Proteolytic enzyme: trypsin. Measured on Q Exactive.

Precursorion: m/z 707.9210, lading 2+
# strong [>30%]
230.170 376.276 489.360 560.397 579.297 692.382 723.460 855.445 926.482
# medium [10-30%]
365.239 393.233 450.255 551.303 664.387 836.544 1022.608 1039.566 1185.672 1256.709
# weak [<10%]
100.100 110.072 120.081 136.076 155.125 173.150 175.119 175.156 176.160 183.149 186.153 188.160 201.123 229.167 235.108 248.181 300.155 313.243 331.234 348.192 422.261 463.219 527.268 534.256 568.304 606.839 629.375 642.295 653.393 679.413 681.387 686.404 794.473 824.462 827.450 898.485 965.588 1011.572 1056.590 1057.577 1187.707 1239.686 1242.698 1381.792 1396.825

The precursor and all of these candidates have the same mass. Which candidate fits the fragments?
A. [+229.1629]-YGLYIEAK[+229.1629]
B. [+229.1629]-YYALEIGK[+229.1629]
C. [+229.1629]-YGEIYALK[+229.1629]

Answer: C

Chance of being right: 0.99
Ions assigned: y1 at 376.276, y2 at 489.360, y3 at 560.397, y4 at 723.460, y5 at 836.544, y6 at 965.588, y7 at 1022.608, b1 at 393.233, b2 at 450.255, b3 at 579.297, b4 at 692.382, b5 at 855.445, b6 at 926.482, b7 at 1039.566, a1 at 365.239, a2 at 422.261, a3 at 551.303, a4 at 664.387, a5 at 827.450, a6 at 898.485, a7 at 1011.572, internal YA at 235.108, internal GEI at 300.155, internal IYA at 348.192, internal GEIY at 463.219, Imm-Y at 136.076, whole tag at 230.170